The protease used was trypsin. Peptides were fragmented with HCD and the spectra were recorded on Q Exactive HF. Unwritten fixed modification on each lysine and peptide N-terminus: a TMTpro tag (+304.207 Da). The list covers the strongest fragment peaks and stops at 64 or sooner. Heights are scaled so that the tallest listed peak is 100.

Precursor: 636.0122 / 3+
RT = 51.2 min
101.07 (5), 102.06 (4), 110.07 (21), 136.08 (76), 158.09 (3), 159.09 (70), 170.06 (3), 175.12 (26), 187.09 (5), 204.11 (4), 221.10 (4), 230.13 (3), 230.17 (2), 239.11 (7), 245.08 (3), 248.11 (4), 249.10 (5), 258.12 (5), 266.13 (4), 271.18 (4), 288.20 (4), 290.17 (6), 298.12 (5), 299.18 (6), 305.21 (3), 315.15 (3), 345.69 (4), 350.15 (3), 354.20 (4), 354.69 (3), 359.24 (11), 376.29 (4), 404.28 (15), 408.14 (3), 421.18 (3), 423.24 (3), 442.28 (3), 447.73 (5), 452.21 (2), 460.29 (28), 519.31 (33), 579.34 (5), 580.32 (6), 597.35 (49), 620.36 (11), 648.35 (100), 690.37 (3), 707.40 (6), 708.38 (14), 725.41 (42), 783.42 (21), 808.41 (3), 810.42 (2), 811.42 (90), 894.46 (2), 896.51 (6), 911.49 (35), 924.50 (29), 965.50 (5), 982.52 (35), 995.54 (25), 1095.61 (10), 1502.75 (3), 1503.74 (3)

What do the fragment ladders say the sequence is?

At charge 3+, a precursor m/z of 636.0122 gives a neutral mass of 1905.015 Da.

The y series goes from the C-terminus, and its starting value is water plus a proton (19.018):
y1 175.12: +156.10 = R
y2 288.20: +113.08 = L/I
y3 359.24: +71.04 = A
y4 460.29: +101.05 = T
y5 597.35: +137.06 = H
y6 725.41: +128.06 = Q
y7 911.49: +186.08 = W
y8 982.52: +71.03 = A
y9 1095.61: +113.09 = L/I
y(n) 1502.75: +407.14 = a stretch of undetermined residues
Delta mass, final y ion to intact peptide (MH+): 403.27 = V with the terminal +304.21

The b series goes from the N-terminus, and its starting value is a proton (1.007):
b1 404.28: +403.27 = V with the terminal +304.21
b2 519.31: +115.03 = D
b3 648.35: +129.04 = E
b4 811.42: +163.07 = Y
b5 924.50: +113.08 = L/I
b6 995.54: +71.04 = A

The peptide assignment is VDEYLAWQHTALR, for which the calculated mass is 1905.007 Da. These steps cannot tell L from I.

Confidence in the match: confident
Identified fragments:
175.12  y1
288.20  y2
359.24  y3
460.29  y4
597.35  y5
299.18  y5^2
725.41  y6
911.49  y7
982.52  y8
1095.61  y9
1502.75  y12
404.28  b1
519.31  b2
648.35  b3
811.42  b4
924.50  b5
995.54  b6
158.09  y1-17
271.18  y2-17
442.28  y4-18
579.34  y5-18
580.32  y5-17
290.17  y5-18^2
707.40  y6-18
708.38  y6-17
354.20  y6-18^2
354.69  y6-17^2
894.46  y7-17
447.73  y7-17^2
965.50  y8-17
376.29  a1
620.36  a3
783.42  a4
896.51  a5
221.10  HT-18 internal
230.13  AW-28 internal
239.11  HT internal
245.08  DE internal
258.12  AW internal
266.13  QH internal
315.15  WQ internal
408.14  DEY internal
423.24  HTAL internal
452.21  WQH internal
101.07  imm Q
102.06  imm E
110.07  imm H
136.08  imm Y
159.09  imm W
305.21  cleaved tag
1503.74  y12+i